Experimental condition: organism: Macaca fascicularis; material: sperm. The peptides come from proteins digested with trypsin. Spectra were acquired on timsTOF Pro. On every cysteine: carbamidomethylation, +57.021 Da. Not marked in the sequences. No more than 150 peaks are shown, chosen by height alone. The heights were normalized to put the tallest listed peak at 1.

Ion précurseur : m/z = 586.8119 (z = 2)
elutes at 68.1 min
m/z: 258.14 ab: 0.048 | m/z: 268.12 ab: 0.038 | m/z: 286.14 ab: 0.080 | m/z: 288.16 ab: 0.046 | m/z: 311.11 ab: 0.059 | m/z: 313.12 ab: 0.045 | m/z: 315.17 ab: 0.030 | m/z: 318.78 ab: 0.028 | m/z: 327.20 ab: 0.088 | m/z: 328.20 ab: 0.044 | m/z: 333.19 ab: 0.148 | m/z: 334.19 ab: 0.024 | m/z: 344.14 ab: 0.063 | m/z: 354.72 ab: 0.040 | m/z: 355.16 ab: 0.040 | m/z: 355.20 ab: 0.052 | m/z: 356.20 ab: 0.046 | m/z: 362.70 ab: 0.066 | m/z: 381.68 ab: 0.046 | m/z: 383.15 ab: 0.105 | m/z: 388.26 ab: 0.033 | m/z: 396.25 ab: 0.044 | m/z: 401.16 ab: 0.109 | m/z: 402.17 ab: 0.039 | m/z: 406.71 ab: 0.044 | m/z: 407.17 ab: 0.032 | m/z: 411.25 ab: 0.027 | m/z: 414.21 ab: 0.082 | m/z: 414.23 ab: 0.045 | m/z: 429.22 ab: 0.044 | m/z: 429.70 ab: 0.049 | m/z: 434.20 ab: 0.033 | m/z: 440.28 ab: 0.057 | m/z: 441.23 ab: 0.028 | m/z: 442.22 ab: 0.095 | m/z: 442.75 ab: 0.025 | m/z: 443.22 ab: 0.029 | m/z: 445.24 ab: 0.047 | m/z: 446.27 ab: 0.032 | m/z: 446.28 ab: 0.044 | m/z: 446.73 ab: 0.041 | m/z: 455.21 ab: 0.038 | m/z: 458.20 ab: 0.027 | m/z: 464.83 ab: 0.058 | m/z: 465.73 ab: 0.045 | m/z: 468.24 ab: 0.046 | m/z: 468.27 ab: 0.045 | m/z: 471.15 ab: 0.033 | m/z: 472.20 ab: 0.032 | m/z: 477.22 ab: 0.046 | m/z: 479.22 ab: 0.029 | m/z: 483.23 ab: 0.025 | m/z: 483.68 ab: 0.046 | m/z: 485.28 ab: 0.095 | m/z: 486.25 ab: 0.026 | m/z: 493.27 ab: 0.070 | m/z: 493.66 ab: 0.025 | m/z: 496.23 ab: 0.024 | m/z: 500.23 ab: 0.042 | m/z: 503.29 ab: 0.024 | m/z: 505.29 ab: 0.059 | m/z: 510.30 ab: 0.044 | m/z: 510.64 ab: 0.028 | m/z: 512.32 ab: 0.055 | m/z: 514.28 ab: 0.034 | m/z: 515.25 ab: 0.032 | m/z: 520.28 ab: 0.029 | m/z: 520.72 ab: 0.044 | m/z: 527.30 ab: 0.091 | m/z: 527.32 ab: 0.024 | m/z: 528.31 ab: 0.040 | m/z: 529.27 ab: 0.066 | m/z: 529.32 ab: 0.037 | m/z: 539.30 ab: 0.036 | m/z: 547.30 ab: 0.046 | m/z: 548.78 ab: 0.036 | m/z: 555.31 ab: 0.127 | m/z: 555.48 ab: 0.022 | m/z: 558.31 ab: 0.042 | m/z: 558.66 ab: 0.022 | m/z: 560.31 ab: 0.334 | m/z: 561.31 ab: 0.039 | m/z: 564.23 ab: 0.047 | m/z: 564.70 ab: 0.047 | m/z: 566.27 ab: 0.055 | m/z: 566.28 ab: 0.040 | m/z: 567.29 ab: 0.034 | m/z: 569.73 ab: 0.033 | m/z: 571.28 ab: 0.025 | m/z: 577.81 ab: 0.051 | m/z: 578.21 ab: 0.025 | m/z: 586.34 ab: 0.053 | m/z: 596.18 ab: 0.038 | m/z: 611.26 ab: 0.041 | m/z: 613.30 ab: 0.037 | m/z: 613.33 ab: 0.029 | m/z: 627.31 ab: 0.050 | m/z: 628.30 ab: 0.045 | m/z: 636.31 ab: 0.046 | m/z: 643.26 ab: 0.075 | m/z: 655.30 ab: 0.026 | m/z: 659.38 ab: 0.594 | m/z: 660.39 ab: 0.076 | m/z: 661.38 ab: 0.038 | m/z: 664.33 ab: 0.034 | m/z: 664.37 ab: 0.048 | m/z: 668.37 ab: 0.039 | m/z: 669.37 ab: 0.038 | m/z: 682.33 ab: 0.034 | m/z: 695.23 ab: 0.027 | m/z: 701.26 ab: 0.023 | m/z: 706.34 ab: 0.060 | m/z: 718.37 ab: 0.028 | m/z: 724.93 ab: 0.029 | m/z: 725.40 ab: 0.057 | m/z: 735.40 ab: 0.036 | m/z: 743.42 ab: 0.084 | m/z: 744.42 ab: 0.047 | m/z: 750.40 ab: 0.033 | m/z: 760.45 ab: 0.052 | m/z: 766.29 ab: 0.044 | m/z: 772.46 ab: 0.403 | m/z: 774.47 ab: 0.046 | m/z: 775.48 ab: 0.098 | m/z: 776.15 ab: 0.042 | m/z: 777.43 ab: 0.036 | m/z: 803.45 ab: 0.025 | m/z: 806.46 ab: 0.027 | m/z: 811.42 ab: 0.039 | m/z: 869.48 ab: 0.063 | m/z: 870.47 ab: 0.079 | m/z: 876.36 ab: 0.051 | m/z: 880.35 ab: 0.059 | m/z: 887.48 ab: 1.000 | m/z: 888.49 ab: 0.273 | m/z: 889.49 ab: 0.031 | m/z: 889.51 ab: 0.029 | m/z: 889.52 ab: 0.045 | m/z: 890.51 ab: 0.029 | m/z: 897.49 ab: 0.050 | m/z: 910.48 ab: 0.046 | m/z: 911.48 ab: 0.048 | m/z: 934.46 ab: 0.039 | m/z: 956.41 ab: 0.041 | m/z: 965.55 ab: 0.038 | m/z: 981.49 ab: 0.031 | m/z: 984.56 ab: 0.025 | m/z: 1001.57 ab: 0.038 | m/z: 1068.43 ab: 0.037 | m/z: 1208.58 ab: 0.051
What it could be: {"DGLDLVNIWK": "very strong"}
Chemical formula: C54H85N13O16
Calculated monoisotopic mass: 1171.6237 Da
Mass error: -12.3 ppm
Intensity explained: 42%
Cleavages seen: 6 of 9
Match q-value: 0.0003
Neutral mass: 1171.609 Da
Specificity: one end was not made by the enzyme
Order taken from the database: D1-L3, W9-K10
Fragment ions: 258.14 is a3, 268.12 is b3-H2O, 286.14 is b3, 327.20 is internal LVN, 328.20 is internal LVN isotope, 333.19 is y2, 334.19 is y2 isotope, 383.15 is b4-H2O, 401.16 is b4, 402.17 is b4 isotope, 440.28 is internal LVNI, 442.22 is internal DLVN, 443.22 is internal DLVN isotope, 446.28 is y3, 496.23 is b5-H2O, 560.31 is y4, 577.81 is p-H2O++, 613.30 is b6, 659.38 is y5, 772.46 is y6, 869.48 is y7-H2O, 870.47 is y7-NH3, 887.48 is y7, 888.49 is y7 isotope, 889.49 is y7 2nd isotope